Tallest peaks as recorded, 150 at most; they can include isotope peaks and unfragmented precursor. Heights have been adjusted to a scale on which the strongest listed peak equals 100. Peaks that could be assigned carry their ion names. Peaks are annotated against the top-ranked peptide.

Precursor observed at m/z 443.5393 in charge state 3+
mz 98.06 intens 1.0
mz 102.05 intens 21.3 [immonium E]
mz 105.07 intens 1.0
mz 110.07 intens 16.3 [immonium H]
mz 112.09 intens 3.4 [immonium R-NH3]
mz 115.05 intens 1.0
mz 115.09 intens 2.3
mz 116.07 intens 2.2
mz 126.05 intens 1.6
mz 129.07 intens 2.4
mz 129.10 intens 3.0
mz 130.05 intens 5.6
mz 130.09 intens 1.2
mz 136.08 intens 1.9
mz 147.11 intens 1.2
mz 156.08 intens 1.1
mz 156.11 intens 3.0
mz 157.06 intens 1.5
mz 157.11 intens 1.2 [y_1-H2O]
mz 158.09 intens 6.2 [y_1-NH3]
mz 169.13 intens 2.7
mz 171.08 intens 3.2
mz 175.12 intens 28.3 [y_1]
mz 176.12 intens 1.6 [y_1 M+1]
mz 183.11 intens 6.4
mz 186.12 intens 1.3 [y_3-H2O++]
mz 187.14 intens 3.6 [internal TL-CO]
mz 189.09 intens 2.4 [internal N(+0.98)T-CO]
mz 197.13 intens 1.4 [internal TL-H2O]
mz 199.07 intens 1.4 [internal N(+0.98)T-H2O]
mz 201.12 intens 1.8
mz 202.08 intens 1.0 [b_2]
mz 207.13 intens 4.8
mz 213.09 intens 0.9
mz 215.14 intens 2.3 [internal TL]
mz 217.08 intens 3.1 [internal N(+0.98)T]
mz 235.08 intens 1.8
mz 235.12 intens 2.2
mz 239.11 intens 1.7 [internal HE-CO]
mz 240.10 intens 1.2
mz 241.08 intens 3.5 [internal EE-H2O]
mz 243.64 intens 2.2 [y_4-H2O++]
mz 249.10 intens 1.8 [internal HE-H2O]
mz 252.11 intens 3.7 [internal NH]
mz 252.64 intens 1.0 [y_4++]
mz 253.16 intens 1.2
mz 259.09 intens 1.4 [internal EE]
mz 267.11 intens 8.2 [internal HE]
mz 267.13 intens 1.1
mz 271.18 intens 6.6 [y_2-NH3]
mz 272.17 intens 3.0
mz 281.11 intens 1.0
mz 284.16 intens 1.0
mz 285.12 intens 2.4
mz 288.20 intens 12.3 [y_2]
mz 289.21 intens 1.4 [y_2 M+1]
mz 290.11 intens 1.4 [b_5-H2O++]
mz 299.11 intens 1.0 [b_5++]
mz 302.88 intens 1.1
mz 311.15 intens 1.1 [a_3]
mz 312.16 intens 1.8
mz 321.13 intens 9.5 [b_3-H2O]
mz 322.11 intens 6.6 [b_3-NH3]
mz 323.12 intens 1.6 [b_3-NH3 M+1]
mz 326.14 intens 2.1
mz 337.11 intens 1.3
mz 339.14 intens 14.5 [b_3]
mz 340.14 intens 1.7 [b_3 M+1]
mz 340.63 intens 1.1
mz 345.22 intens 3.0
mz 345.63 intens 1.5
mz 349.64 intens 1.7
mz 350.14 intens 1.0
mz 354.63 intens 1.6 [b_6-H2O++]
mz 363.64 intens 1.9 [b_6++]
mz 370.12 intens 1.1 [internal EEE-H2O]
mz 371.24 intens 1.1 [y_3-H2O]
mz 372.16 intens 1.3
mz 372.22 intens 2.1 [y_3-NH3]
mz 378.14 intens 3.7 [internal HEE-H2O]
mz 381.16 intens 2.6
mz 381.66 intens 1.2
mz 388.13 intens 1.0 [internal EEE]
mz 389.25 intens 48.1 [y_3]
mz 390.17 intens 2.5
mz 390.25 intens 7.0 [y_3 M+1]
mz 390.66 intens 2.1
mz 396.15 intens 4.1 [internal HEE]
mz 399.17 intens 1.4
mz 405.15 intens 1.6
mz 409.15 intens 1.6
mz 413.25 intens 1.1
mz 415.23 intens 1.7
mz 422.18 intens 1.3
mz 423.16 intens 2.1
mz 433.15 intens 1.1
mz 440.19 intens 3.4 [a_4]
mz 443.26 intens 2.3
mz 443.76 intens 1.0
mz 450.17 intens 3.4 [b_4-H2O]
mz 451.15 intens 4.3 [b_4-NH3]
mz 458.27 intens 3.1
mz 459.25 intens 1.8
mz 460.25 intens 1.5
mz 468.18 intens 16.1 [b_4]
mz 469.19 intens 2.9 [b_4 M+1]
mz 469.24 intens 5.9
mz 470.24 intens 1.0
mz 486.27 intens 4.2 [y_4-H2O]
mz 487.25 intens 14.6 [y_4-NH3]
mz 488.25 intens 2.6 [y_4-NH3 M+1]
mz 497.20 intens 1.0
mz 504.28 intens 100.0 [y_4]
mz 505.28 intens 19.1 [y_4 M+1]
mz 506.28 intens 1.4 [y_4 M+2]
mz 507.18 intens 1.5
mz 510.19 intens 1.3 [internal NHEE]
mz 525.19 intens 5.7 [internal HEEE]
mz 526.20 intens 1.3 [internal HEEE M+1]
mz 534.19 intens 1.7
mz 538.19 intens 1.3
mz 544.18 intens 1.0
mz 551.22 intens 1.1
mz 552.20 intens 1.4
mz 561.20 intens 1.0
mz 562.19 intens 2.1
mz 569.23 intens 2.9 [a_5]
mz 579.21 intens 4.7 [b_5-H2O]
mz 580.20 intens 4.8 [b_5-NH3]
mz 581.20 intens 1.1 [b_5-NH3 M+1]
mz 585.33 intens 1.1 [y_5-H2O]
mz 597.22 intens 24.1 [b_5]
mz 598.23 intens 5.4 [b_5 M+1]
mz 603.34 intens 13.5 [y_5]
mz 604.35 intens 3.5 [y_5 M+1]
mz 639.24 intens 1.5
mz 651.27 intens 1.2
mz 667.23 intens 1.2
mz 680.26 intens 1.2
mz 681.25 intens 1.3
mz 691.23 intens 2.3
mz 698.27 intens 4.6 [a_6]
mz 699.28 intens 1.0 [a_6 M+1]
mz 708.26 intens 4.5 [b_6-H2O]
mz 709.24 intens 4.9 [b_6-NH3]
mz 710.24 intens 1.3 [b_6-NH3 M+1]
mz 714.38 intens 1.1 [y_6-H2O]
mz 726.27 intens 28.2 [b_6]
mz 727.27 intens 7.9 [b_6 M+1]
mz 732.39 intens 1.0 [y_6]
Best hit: SNHEEEVN(+0.98)TLR
Chance of being right: 99%
Precursor error: -3.3 ppm; Bonds covered: 9 of 10; Precursor neutral mass: 1327.596 Da

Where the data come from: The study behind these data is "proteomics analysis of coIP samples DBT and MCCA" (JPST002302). Material from Mus musculus was analysed. The digesting enzyme was trypsin. Instrument: Q Exactive, HCD.